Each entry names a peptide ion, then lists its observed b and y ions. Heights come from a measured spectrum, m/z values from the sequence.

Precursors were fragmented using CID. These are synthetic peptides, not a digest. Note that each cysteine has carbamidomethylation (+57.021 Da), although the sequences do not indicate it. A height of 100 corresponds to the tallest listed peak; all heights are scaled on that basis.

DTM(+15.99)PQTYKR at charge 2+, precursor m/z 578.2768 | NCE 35
175.119 9 y1 / 217.082 3 b2 / 303.214 4 y2 / 364.117 14 b3 / 396.722 12 y6²⁺ /
461.170 10 b4 / 466.277 7 y3 / 470.239 51 y7²⁺ / 520.763 90 y8²⁺ / 567.325 7 y4 /
589.229 1 b5 / 695.383 4 y5 / 792.436 100 y6 / 853.340 1 b7

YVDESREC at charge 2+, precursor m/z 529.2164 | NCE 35
179.048 3 y1 / 263.139 26 b2 / 308.091 1 y2 / 378.166 9 b3 / 398.151 2 y6²⁺ /
447.685 1 y7²⁺ / 464.192 4 y3 / 507.209 6 b4 / 551.224 12 y4 / 594.241 1 b5 /
680.267 9 y5 / 750.342 4 b6 / 795.294 100 y6 / 879.384 7 b7 / 894.362 2 y7

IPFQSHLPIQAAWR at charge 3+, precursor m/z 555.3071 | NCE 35
175.119 2 y1 / 211.144 4 b2 / 316.169 2 y5²⁺ / 355.685 7 b6²⁺ / 358.213 2 b3 /
361.198 2 y2 / 412.227 14 b7²⁺ / 421.238 71 y7²⁺ / 432.235 8 y3 / 460.753 12 b8²⁺ /
477.780 9 y8²⁺ / 486.271 2 b4 / 503.272 24 y4 / 517.295 100 b9²⁺ / 546.309 8 y9²⁺ /
581.324 10 b10²⁺ / 589.825 4 y10²⁺ / 616.843 6 b11²⁺ / 631.331 27 y5 / 652.362 2 b12²⁺ /
653.854 4 y11²⁺ / 710.362 18 b6 / 727.389 32 y12²⁺ / 744.415 3 y6 / 745.401 2 b13²⁺ /
775.915 38 y13²⁺ / 823.446 34 b7 / 841.468 21 y7 / 954.552 1 y8 / 1033.583 2 b9

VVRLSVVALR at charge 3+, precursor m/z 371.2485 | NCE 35
175.119 14 y1 / 180.124 5 y3²⁺ / 199.144 12 b2 / 229.658 59 y4²⁺ / 278.184 10 b5²⁺ /
279.192 10 y5²⁺ / 288.203 30 y2 / 322.708 3 y6²⁺ / 327.719 41 b6²⁺ / 355.245 14 b3 /
359.240 100 y3 / 377.253 5 b7²⁺ / 412.771 7 b8²⁺ / 457.301 34 y8²⁺ / 458.309 96 y4 /
468.329 4 b4 / 469.313 2 b9²⁺ / 506.835 22 y9²⁺ / 555.361 24 b5 / 557.377 8 y5 /
644.409 1 y6 / 654.430 62 b6 / 753.498 4 b7

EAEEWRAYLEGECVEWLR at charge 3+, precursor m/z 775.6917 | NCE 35
288.203 20 y2 / 330.130 1 b3 / 351.700 2 y5²⁺ / 431.716 19 y6²⁺ / 459.172 3 b4 /
474.282 82 y3 / 496.237 6 y7²⁺ / 518.230 7 b8²⁺ / 524.748 15 y8²⁺ / 574.772 22 b9²⁺ /
589.269 18 y9²⁺ / 603.325 100 y4 / 639.293 30 b10²⁺ / 645.251 3 b5 / 645.811 22 y10²⁺ /
667.804 16 b11²⁺ / 702.393 55 y5 / 727.343 10 y11²⁺ / 732.326 40 b12²⁺ / 801.353 8 b6 /
812.341 25 b13²⁺ / 840.912 16 y13²⁺ / 861.875 15 b14²⁺ / 862.424 93 y6 / 872.390 9 b7 /
926.396 63 b15²⁺ / 933.951 29 y14²⁺ / 991.467 21 y7 / 998.473 17 y15²⁺ / 1019.436 38 b16²⁺ /
1035.453 18 b8 / 1048.488 67 y8 / 1062.994 32 y16²⁺ / 1075.978 55 b17²⁺ / 1098.513 2 y17²⁺ /
1148.537 18 b9 / 1177.531 28 y9 / 1277.580 13 b10 / 1290.615 9 y10 / 1334.601 4 b11 /
1463.644 6 b12

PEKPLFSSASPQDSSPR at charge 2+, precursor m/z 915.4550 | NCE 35
272.172 3 y2 / 355.198 14 b3 / 359.204 4 y3 / 437.207 1 y8²⁺ / 446.236 58 y4 /
472.725 3 y9²⁺ / 559.757 3 y11²⁺ / 561.263 7 y5 / 565.334 4 b5 / 689.321 4 y6 /
689.833 3 y13²⁺ / 692.841 4 b13²⁺ / 712.403 17 b6 / 738.360 26 y14²⁺ / 786.374 42 y7 /
799.435 13 b7 / 802.407 10 y15²⁺ / 828.399 6 b16²⁺ / 866.929 13 y16²⁺ / 873.406 49 y8 /
886.467 12 b8 / 944.443 19 y9 / 957.504 7 b9 / 1031.475 36 y10 / 1044.536 14 b10 /
1118.507 61 y11 / 1141.589 1 b11 / 1265.576 35 y12 / 1269.647 4 b12 / 1378.660 3 y13 /
1384.674 48 b13 / 1471.706 3 b14 / 1475.713 100 y14 / 1558.738 4 b15 / 1655.791 1 b16

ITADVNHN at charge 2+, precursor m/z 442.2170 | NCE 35
215.139 36 b2 / 270.120 2 y2 / 286.176 1 b3 / 335.151 2 y6²⁺ / 376.190 2 b7²⁺ /
384.163 11 y3 / 385.675 10 y7²⁺ / 401.203 7 b4 / 483.231 8 y4 / 500.271 5 b5 /
598.258 16 y5 / 669.295 100 y6 / 751.373 2 b7 / 770.343 16 y7

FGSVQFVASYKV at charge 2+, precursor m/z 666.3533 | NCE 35
246.181 4 y2 / 292.129 21 b3 / 391.198 8 b4 / 519.256 54 b5 / 564.308 12 y10²⁺ /
567.314 88 y5 / 592.819 25 y11²⁺ / 607.814 96 b11²⁺ / 765.393 100 b7 / 813.451 58 y7

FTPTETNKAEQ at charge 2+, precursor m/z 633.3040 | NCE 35
249.123 2 b2 / 509.246 100 y9²⁺ / 559.770 9 y10²⁺ / 576.266 2 b5 / 589.294 3 y5 /
690.342 4 y6 / 819.384 2 y7 / 920.432 2 y8 / 990.489 3 b9 / 1017.485 10 y9 /
1118.532 2 y10 / 1119.532 10 b10

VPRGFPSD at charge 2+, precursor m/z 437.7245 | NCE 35
134.045 6 y1 / 221.077 2 y2 / 318.130 79 y3 / 327.690 34 b6²⁺ / 353.230 4 b3 /
371.206 55 b7²⁺ / 388.190 26 y7²⁺ / 410.251 6 b4 / 522.219 2 y5 / 557.319 100 b5 /
678.321 6 y6 / 741.404 23 b7 / 775.373 15 y7

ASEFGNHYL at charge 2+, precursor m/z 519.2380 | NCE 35
159.076 7 b2 / 288.119 16 b3 / 295.165 9 y2 / 302.148 3 y5²⁺ / 372.159 2 b7²⁺ /
375.682 2 y6²⁺ / 432.224 13 y3 / 435.187 29 b4 / 440.203 63 y7²⁺ / 453.691 39 b8²⁺ /
483.719 28 y8²⁺ / 492.209 13 b5 / 546.267 14 y4 / 603.289 97 y5 / 606.252 4 b6 /
743.311 10 b7 / 750.357 100 y6 / 879.400 33 y7 / 906.374 20 b8 / 966.432 4 y8

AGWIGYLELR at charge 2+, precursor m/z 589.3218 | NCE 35
288.203 7 y2 / 315.145 30 b3 / 417.246 14 y3 / 428.229 22 b4 / 485.251 11 b5 /
525.293 18 y8²⁺ / 530.330 17 y4 / 553.803 3 y9²⁺ / 648.314 10 b6 / 693.393 21 y5 /
750.414 100 y6 / 761.398 10 b7 / 863.499 24 y7 / 890.441 6 b8 / 1003.525 3 b9

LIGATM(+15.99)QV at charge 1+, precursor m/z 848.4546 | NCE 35
246.145 3 y2 / 393.180 32 y3 / 456.282 5 b5 / 494.228 38 y4 / 565.265 11 y5 /
603.317 30 b6 / 622.286 100 y6 / 731.376 86 b7 / 735.371 8 y7